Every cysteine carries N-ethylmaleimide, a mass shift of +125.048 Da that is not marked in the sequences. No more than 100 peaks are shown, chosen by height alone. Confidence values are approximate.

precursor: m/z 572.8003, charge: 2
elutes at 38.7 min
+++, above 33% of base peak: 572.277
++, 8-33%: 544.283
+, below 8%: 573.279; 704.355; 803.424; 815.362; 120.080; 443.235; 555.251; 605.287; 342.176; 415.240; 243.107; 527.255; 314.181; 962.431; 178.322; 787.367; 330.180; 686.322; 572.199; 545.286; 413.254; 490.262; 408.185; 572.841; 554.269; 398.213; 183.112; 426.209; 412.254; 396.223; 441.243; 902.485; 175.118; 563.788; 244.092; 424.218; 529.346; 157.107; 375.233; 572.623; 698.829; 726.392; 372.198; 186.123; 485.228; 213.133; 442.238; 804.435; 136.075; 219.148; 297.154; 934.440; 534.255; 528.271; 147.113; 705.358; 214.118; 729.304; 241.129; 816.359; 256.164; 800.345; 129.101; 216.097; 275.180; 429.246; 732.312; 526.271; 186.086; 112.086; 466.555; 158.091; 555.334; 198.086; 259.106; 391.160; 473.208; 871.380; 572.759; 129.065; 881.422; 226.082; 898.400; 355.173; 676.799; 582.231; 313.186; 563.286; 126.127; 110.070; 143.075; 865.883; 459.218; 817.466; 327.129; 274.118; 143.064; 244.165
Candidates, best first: {"GANVVVN[+0.9840]DLSR": "very strong, 99%"}
Elemental formula: C47H81N15O18 | Calculated monoisotopic mass: 1143.5884 Da | Intensity explained: 24% | Cleavages seen: 9 of 10 | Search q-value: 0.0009
Fragment annotation: 175.12 is y1; 375.23 is y3; 490.26 is y4; 605.29 is y5; 704.36 is y6; 803.42 is y7; 902.49 is y8; 544.28 is y10++; 129.07 is b2; 243.11 is b3; 342.18 is b4; 441.24 is b5; 157.11 is y1-H2O; 158.09 is y1-NH3; 443.24 is y8-NH3++; 226.08 is b3-NH3; 424.22 is b5-NH3; 314.18 is a4; 563.79 is precursor-H2O++; 186.09 is int AN; 186.12 is int NV-CO; 214.12 is int NV; 313.19 is int NVV; 412.25 is int NVVV; 112.09 is immonium R-NH3; 705.36 is y6 iso1

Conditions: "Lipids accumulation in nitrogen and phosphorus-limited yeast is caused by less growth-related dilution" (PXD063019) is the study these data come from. Organisms in this study: Yarrowia lipolytica and Rhodotorula toruloides. The sample: strain: IFO0880; material: cells; method: label-free data-dependent acquisition, Orbitrap Fusion Lumos. Digest: trypsin. Fragmentation mode: HCD.